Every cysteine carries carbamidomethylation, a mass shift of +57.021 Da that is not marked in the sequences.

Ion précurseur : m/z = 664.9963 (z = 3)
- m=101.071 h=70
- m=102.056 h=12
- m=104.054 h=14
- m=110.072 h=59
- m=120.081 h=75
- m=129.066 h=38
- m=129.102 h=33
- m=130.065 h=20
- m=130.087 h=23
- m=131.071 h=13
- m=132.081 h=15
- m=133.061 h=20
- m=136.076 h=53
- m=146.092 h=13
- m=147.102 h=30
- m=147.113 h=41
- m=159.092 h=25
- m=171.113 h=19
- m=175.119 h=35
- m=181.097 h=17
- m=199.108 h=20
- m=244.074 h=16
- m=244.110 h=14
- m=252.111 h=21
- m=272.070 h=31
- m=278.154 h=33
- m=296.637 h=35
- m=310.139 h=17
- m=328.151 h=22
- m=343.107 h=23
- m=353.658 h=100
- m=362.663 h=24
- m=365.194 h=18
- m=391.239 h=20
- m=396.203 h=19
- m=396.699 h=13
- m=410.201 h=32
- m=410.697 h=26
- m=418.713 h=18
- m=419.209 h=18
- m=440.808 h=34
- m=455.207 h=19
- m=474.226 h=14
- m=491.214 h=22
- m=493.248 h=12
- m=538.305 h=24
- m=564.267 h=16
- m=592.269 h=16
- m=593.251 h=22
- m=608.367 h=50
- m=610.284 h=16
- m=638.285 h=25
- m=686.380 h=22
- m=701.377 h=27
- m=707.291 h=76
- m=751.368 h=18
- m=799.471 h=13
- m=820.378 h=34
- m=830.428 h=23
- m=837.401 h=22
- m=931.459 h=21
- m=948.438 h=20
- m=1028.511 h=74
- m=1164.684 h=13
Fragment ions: {"147.113": "y1 +K", "278.154": "y2 +M", "391.239": "y3 +L", "538.305": "y4 +F", "701.377": "y5 +Y", "931.459": "y7 +TE", "1028.511": "y8 +P", "610.284": "b5", "362.663": "b6^2 +N", "837.401": "b7 +L", "419.209": "b7^2", "129.102": "y1-H2O", "130.087": "y1-NH3", "272.070": "b2-NH3", "343.107": "b3-NH3", "455.207": "b4-H2O", "592.269": "b5-H2O", "593.251": "b5-NH3", "296.637": "b5-H2O^2", "707.291": "b6-NH3", "353.658": "b6-H2O^2", "820.378": "b7-NH3", "410.201": "b7-H2O^2", "410.697": "b7-NH3^2", "948.438": "b8-NH3", "474.226": "b8-H2O^2", "638.285": "b11-NH3^2", "101.071": "a1", "171.113": "internal-PT-CO", "181.097": "internal-PT-H2O", "199.108": "internal-PT", "252.111": "internal-HN", "310.139": "internal-PTE-H2O", "328.151": "internal-PTE", "365.194": "internal-LHN", "491.214": "internal-PTEY", "751.368": "internal-PTEYFL", "102.056": "imm(E)", "104.054": "imm(M)", "110.072": "imm(H)", "120.081": "imm(F)", "136.076": "imm(Y)"}
Putative IDs:
1. QCALHNLQPTEYFLMK, 99%
Calculated monoisotopic mass: 1991.9597 Da
Matched intensity: 74%
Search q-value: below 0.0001
Organism: Chlamydomonas reinhardtii
Precursor neutral mass: 1991.967 Da
Order taken from the database: Q1-H5, T10-E11

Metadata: Organism: Chlamydomonas reinhardtii. Recorded for this sample: strain: 21gr (CC-1690, mt+); genotype: wild type; material: cilia. Enzyme used for proteolysis: trypsin. Fragmentation: HCD; instrument: Q Exactive HF.